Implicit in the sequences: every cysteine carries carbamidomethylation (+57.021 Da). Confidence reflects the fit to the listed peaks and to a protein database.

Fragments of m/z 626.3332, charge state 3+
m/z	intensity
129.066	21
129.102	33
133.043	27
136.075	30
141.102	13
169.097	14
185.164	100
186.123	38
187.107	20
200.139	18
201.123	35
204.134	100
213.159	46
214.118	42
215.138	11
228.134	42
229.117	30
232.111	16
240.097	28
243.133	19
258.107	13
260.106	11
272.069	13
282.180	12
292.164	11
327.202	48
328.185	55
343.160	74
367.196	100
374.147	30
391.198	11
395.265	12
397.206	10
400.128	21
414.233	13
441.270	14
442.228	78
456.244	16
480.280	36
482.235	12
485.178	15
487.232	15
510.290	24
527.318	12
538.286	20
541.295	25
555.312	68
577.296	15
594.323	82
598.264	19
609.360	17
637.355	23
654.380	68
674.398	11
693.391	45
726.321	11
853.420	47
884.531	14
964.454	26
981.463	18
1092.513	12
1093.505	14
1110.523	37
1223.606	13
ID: no confident match
Measured neutral mass: 1875.978 Da

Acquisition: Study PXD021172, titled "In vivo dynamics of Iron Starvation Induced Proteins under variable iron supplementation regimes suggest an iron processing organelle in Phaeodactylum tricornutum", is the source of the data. The sample analysed here came from Phaeodactylum tricornutum. Conditions of this sample: material: cells. Proteolytic enzyme: trypsin. The instrument in this experiment was Q Exactive Plus.